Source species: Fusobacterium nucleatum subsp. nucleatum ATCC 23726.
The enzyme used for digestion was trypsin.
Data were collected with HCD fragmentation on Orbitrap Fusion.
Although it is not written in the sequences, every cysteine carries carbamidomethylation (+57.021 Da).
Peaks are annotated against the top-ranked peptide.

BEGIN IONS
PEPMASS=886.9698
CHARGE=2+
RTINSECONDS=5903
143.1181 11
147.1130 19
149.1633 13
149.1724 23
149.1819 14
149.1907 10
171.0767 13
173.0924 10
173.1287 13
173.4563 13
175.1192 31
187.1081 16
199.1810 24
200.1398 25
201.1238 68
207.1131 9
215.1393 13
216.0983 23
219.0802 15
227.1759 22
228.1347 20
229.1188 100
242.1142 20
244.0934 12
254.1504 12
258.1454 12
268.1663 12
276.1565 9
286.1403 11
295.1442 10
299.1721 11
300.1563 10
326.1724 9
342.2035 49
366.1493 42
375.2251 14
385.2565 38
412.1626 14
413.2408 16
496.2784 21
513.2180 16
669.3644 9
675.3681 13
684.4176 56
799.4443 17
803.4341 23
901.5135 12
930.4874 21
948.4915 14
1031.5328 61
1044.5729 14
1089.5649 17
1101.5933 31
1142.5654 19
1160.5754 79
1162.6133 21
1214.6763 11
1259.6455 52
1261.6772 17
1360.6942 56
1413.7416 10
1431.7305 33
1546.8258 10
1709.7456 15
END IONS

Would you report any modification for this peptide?
Negative.

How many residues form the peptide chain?
16 amino acid residues.

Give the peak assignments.
173.0924 [internal AT], 175.1192 [y1], 199.1810 [internal LL-CO], 201.1238 [a2], 227.1759 [internal LL], 229.1188 [b2], 342.2035 [b3], 385.2565 [y3], 413.2408 [b4], 496.2784 [b5-H2O], 684.4176 [y6], 799.4443 [y7], 930.4874 [y8], 1031.5328 [y9], 1142.5654 [y10-H2O], 1160.5754 [y10], 1259.6455 [y11], 1360.6942 [y12], 1431.7305 [y13]

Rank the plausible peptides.
DLLATVETMDNGKPIR
ID confidence: 0.90

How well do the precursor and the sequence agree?
Computed m/z 886.9642, giving +6.3 ppm error.

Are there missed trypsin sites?
No.

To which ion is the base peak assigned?
Assignment for m/z 229.1188: b2, i.e. the first 2 residues (DL), charge 1+.

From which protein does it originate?
Aldehyde dehydrogenase (NAD) family protein (aldA, D5RD92), residues 86 to 101.